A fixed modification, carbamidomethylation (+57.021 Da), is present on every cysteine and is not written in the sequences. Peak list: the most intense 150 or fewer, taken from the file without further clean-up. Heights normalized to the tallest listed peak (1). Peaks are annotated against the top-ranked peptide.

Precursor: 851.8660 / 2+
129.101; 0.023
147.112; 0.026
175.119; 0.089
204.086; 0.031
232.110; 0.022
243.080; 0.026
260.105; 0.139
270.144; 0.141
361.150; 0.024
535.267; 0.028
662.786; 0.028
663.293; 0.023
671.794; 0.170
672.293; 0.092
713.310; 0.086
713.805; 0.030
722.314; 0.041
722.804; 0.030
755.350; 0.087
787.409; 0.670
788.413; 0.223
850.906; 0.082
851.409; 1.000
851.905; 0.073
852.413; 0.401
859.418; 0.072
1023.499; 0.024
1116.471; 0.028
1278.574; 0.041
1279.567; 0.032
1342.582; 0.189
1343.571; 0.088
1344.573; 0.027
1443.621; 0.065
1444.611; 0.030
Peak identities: 147.112: y1 +K; 535.267: y5; 755.350: y7 +GY; 1116.471: y10 +DM[Oxidation]V; 1342.582: y12 +PE; 671.794: y12++; 1443.621: y13 +T; 722.314: y13++; 260.105: b2 +VC; 361.150: b3 +T; 129.101: y1-H2O; 1278.574: y12-CH4SO; 662.786: y12-H2O++; 713.310: y13-H2O++; 232.110: a2; 663.293: y12-H2O++ iso1; 672.293: y12++ iso1; 1279.567: y12-CH4SO iso1
Putative peptide: VCTPEDM[Oxidation]VGYTESAK, 90%
PTMs: oxidation on M7
Elemental formula: C70H111N17O28S2
Matched intensity: 27%
Bonds covered: 6 of 14
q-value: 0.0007
Measured neutral mass: 1701.717 Da
Order taken from the database: V1-C2, P4-E5, D6-V8, G9-Y10, T11-A14

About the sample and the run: The sample originates from Nasonia vitripennis. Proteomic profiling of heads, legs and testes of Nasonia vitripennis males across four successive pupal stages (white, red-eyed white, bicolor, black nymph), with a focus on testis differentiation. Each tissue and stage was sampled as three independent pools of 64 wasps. Digestion: trypsin. The peptides were measured on Q Exactive HF.